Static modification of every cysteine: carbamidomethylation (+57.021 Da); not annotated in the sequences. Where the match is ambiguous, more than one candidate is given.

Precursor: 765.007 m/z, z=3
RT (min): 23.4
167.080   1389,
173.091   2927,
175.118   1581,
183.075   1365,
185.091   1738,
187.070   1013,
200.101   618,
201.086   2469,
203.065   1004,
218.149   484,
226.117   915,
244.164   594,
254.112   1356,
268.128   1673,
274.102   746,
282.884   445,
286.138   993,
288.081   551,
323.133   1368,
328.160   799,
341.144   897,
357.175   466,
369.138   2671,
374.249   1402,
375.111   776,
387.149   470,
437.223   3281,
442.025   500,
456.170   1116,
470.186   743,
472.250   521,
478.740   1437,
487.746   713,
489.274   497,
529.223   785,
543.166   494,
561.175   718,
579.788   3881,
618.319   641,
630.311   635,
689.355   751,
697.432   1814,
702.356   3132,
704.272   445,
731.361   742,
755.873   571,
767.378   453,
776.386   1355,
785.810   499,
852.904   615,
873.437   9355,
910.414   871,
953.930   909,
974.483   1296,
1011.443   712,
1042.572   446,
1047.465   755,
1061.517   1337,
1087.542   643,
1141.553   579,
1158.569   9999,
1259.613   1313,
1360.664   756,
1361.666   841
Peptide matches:
#1 EAADSDGDATTTPSTPSAEDAKR - 99%
Modifications: none
Matched intensity: 78%
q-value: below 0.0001
Protein: H/ACA ribonucleoprotein complex subunit DKC1 (dkc1, A0A671YGE6)
Position in protein: 461-483
Residues the ladder does not order: E1-A2, G7-A9, A21-K22
What each peak is: 167.080 (int PS-H2O), 173.091 (a2), 175.118 (y1), 183.075 (b2-H2O), 185.091 (int PS), 187.070 (int AD), 201.086 (b2), 203.065 (int DS), 254.112 (b3-H2O), 268.128 (int TPS-H2O), 274.102 (int ADS), 286.138 (int TPS), 288.081 (int DGD), 357.175 (int TPSA), 369.138 (b4-H2O), 374.249 (y3), 375.111 (int DSDG), 387.149 (b4), 437.223 (y8++), 456.170 (b5-H2O), 472.250 (y4-NH3), 478.740 (y9-H2O++), 487.746 (y9++), 489.274 (y4), 579.788 (y11++), 618.319 (y5), 630.311 (y12++), 689.355 (y6), 731.361 (y14++), 776.386 (y7), 852.904 (y17++), 873.437 (y8), 910.414 (y18++), 953.930 (y19++), 974.483 (y9), 1011.443 (y20++), 1061.517 (y10), 1158.569 (y11), 1259.613 (y12), 1360.664 (y13), 1361.666 (y13 iso1)

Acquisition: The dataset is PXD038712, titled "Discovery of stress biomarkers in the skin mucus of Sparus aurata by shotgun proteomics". Organism: Sparus aurata. Sample details: material: skin mucus; treatment: hypoxia. Digestion protease: trypsin. Note that the instrument was Q Exactive.